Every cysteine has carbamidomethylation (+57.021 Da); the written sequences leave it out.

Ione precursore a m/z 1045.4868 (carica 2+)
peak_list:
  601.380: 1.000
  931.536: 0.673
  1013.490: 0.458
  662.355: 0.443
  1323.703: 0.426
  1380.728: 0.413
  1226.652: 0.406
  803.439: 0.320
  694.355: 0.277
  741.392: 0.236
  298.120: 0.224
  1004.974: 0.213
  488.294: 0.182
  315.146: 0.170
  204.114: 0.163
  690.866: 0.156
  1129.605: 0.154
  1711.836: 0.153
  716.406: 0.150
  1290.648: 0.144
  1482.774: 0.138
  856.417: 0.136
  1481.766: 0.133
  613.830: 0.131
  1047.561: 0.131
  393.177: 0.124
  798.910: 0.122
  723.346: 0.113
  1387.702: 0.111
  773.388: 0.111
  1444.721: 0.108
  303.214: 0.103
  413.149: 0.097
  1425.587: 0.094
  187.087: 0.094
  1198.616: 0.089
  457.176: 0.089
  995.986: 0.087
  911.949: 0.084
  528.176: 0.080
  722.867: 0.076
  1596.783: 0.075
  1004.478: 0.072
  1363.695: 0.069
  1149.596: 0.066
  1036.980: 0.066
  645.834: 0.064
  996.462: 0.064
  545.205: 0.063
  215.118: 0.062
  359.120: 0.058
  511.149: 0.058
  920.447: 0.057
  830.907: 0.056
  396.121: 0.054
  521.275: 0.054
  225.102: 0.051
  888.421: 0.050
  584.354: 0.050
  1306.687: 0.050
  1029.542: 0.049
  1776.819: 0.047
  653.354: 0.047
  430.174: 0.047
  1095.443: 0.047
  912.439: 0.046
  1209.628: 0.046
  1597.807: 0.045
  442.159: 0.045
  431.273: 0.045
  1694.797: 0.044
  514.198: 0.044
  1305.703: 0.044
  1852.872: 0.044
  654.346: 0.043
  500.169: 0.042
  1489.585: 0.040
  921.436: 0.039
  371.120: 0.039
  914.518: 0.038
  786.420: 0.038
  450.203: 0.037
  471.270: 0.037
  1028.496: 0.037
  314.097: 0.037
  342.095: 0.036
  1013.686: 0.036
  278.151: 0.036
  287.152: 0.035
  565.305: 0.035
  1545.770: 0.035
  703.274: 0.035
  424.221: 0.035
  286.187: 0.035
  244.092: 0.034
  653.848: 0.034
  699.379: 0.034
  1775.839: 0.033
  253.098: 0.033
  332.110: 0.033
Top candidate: WQDDTGPPM[Oxidation]DKSDLGQKR - high
Modifications: oxidation on M9
Calculated monoisotopic mass: 2088.9535 Da
Precursor error: +2.7 ppm
Bonds covered: 13 of 17
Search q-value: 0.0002
Protein's organism: Homo sapiens
Marked peaks:
| m/z | ion |
|---|---|
| 244.092 | QD internal |
| 286.187 | y2-NH3 |
| 287.152 | a2 |
| 298.120 | b2-NH3 |
| 303.214 | y2 |
| 314.097 | DDT-H2O internal |
| 315.146 | b2 |
| 332.110 | DDT internal |
| 359.120 | QDD internal |
| 413.149 | b3-NH3 |
| 430.174 | b3 |
| 431.273 | y3 |
| 457.176 | PPM[Oxidation]D internal |
| 471.270 | y4-NH3 |
| 488.294 | y4 |
| 528.176 | b4-NH3 |
| 545.205 | b4 |
| 584.354 | y5-NH3 |
| 601.380 | y5 |
| 613.830 | y11-CH4SO++ |
| 645.834 | y11++ |
| 662.355 | y12-CH4SO++ |
| 690.866 | y13-CH4SO++ |
| 694.355 | y12++ |
| 699.379 | y6-NH3 |
| 703.274 | b6 |
| 716.406 | y6 |
| 722.867 | y13++ |
| 741.392 | y14-CH4SO++ |
| 773.388 | y14++ |
| 786.420 | y7-NH3 |
| 798.910 | y15-CH4SO++ |
| 803.439 | y7 |
| 830.907 | y15++ |
| 856.417 | y16-CH4SO++ |
| 888.421 | y16++ |
| 914.518 | y8-NH3 |
| 931.536 | y8 |
| 1013.490 | p-CH4SO++ |
| 1029.542 | y9-NH3 |
| 1036.980 | p-NH3++ |
| 1095.443 | b10-CH4SO |
| 1129.605 | y10-CH4SO |
| 1226.652 | y11-CH4SO |
| 1290.648 | y11 |
| 1323.703 | y12-CH4SO |
| 1380.728 | y13-CH4SO |
| 1387.702 | y12 |
| 1425.587 | b13-CH4SO |
| 1444.721 | y13 |
| 1481.766 | y14-CH4SO |
| 1482.774 | y14-CH4SO iso1 |
| 1489.585 | b13 |
| 1545.770 | y14 |
| 1711.836 | y16-CH4SO |
| 1775.839 | y16 |

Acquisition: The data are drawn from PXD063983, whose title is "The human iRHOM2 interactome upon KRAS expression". Source species: Homo sapiens. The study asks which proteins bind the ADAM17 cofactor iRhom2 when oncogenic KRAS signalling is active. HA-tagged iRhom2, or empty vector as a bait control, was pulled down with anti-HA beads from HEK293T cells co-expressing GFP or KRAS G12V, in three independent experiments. Recorded for this sample: material: cells (anti-HA immunoprecipitate); genotype: HA-iRhom2 wild type; treatment: GFP control; medium: DMEM high glucose with 10% FBS; extract: anti-HA pull-down, on-bead tryptic digest. Proteolysis was carried out with trypsin. Spectra were recorded on Q Exactive using HCD fragmentation.